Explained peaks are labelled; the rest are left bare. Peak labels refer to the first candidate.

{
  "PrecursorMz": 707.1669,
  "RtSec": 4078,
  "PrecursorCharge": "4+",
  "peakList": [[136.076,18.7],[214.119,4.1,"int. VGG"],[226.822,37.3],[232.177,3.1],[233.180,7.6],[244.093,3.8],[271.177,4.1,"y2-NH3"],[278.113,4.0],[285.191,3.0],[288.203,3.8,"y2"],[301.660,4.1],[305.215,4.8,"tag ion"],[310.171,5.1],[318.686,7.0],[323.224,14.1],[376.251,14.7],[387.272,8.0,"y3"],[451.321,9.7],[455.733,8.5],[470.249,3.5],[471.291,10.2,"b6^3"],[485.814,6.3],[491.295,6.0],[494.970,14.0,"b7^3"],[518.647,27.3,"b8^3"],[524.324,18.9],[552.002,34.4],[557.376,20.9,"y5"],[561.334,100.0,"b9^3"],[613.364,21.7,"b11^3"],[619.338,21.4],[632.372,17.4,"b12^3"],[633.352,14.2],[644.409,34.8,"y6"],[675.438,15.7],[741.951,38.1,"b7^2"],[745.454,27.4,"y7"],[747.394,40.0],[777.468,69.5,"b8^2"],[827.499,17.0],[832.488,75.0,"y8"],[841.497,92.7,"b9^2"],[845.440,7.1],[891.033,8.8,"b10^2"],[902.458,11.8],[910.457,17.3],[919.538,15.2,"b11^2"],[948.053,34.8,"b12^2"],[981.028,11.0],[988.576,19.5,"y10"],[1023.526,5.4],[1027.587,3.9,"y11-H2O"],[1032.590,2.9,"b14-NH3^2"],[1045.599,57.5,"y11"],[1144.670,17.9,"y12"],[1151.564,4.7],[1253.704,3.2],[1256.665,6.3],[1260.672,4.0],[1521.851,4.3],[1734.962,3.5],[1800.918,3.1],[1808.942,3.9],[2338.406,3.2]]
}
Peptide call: (tmtpro)-RK(tmtpro)EFIEAAQVGGVSTSGIVIR
ID confidence: firm
Modifications: a TMTpro tag on the N-terminus and a TMTpro tag on K2 | Molecular formula: C113[13C]14H215N31[15N]4O36 | Explained intensity: 64% | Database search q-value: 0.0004 | Precursor neutral mass: 2824.638 Da | Order not shown by the fragments: R1-E6, G17-I18, I20-R21

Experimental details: Digested with trypsin. Data were collected on Orbitrap Fusion Lumos.